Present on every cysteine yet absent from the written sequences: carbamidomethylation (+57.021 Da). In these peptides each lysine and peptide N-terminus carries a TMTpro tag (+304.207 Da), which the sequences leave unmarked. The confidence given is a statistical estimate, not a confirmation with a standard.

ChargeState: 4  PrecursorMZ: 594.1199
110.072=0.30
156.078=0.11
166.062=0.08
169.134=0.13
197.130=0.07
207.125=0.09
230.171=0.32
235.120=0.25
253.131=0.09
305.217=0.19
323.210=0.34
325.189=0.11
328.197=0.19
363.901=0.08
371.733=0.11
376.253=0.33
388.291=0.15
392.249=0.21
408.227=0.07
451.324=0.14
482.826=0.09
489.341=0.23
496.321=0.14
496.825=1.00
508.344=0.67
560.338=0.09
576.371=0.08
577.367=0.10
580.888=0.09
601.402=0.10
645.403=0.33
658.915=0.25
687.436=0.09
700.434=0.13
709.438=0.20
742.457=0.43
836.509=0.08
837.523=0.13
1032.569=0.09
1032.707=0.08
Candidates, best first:
  SPAKPVQTITPHGK | high
Modifications: only the fixed ones; Elemental formula: C89[13C]21H184N22[15N]6O28; Theoretical neutral mass: 2372.4362 Da; Share of listed intensity explained: 62%; Bonds covered: 9 of 13; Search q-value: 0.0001; Order taken from the database: P2-A3, P5-Q7, I9-T10
Ions assigned: 110.07 H immonium, 169.13 PV-CO internal, 197.13 PV internal, 207.13 PH-CO internal, 235.12 PH internal, 305.22 cleaved tag, 325.19 PVQ internal, 371.73 y4^2, 392.25 b1, 451.32 y1, 496.83 b4^2, 508.34 y2, 560.34 b3, 601.40 PAK internal, 645.40 y3, 658.92 b7^2, 700.43 b8-H2O^2, 709.44 b8^2, 742.46 y4

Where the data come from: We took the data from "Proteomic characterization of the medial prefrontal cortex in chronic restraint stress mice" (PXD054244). Taxonomy: Mus musculus. Experimental condition: material: medial prefrontal cortex. Proteins were cut into peptides with trypsin. The spectra were recorded on Orbitrap Fusion Lumos.